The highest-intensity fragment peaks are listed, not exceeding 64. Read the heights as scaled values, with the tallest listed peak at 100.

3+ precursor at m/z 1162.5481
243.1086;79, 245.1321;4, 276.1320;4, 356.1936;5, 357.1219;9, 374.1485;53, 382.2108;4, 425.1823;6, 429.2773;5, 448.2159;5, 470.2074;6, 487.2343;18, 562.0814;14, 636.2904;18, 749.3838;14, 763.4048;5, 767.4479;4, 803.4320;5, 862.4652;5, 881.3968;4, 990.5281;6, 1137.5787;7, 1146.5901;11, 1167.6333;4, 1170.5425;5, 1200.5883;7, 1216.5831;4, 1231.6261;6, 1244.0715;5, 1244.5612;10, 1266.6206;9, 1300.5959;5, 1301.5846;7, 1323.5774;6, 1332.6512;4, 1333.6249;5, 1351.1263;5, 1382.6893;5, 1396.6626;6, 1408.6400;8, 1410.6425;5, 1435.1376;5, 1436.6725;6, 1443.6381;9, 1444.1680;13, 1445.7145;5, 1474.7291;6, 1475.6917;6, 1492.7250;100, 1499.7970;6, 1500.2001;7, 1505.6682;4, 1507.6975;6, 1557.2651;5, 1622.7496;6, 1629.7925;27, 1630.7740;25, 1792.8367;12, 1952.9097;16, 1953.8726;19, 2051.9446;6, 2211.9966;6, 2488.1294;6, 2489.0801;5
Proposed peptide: NQMILANTLFQC[Carbamidomethyl]VC[Carbamidomethyl]YHPEEFQIITSGTDR (confident)
Modifications: carbamidomethylation on C12 and carbamidomethylation on C14 | Intensity explained: 67% | Cleavages seen: 21 of 28 | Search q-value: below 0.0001 | Measured neutral mass: 3484.622 Da
Marked peaks: y(13) (1492.7250), b(2) (243.1086), b(3) (374.1485), y(14) (1629.7925), b(4) (487.2343), y(6) (636.2904), y(16) (1952.9097), y(7) (749.3838), y(15) (1792.8367), b(10) (1146.5901), y(24)++ (1443.6381), b(3)-NH3 (357.1219), y(11) (1266.6206), y(25)++ (1500.2001), y(10) (1137.5787), y(17) (2051.9446), y(13)-NH3 (1475.6917), y(13)-H2O (1474.7291), y(9) (990.5281), y(18) (2211.9966), b(4)-NH3 (470.2074), y(8) (862.4652), y(22)++ (1351.1263), y(4) (448.2159), y(24)-NH3++ (1435.1376), y(20)++ (1244.0715), y(19)++ (1170.5425), y(21)++ (1300.5959), int(FQ) (276.1320), int(MI) (245.1321)

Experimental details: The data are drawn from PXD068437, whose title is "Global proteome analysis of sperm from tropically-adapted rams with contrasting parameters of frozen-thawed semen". This sample is of Ovis aries origin. Experimental condition: strain: hair sheep. Cleaved with trypsin. The experiment used Q Exactive Plus as its mass spectrometer.